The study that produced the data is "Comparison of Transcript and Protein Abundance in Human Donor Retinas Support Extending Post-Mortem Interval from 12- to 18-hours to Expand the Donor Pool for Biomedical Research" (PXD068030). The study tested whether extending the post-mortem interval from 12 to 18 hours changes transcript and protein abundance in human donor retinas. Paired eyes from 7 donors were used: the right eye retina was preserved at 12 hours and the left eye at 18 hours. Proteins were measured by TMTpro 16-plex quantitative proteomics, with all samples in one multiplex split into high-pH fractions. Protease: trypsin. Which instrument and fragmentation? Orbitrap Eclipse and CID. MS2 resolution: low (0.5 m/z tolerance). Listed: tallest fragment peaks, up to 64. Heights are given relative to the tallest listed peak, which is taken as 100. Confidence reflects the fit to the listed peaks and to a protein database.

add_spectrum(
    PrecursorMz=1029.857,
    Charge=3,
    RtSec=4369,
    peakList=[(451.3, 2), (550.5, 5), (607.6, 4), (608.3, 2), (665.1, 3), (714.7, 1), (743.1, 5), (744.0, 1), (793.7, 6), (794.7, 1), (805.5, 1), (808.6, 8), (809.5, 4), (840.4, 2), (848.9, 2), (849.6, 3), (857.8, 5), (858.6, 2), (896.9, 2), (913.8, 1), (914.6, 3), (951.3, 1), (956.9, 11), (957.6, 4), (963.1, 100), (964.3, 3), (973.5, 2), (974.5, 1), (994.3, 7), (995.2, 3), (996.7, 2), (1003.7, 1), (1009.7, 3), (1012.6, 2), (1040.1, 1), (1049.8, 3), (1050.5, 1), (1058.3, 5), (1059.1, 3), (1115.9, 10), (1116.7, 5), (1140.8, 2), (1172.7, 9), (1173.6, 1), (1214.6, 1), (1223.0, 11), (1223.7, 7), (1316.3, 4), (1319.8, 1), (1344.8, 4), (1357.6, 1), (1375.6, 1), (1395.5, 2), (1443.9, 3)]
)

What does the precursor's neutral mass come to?
The expression (m/z − 1.00728) × 3 evaluates to 3086.549 Da.

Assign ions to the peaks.
1223.0 is y19++, 956.9 is y23-H2O+++ or y23-NH3+++, 1115.9 is y17++, 808.6 is y4, 994.3 is y15++, 857.8 is y13++, 550.5 is y7++, 1058.3 is y16++, 607.6 is y8++, 809.5 is y4 isotope, 665.1 is y9++

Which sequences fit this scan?
TTPTGWTLDQC[Carbamidomethyl]IQTGVDNPGHPFIK[TMTpro]
Chance of being right: 99%

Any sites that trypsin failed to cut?
Count: 0.

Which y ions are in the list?
y4, y7, y8, y9, y13, y15, y16, y17 and y19.

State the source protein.
Creatine kinase U-type, mitochondrial (CKMT1A, P12532), residues 79 to 103.

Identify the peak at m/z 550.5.
Identity of m/z 550.5: y7++ - the last 7 residues (PGHPFIK), charge 2+.